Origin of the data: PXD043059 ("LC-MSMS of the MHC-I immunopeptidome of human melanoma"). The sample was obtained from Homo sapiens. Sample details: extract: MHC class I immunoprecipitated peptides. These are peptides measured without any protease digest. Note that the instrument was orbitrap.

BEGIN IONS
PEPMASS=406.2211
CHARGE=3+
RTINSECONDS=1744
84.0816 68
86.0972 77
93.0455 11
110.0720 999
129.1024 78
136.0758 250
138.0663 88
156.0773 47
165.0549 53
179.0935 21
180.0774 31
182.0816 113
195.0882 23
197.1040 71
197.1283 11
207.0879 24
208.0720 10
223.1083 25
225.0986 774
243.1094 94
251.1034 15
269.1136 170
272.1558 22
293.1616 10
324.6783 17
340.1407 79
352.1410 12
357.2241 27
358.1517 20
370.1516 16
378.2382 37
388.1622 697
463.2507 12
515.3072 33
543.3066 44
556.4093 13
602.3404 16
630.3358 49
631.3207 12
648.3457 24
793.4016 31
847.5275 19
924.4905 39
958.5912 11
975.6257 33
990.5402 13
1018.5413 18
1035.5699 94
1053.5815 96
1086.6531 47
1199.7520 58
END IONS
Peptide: RSLSSYRGKY (toss-up, 60%)
Peak labels: 136.0758 (immonium Y) | 182.0816 (y1) | 1035.5699 (b9) | 86.0972 (immonium L/I) | 84.0816 (immonium K-NH3) | 357.2241 (b3) | 1018.5413 (b9-NH3)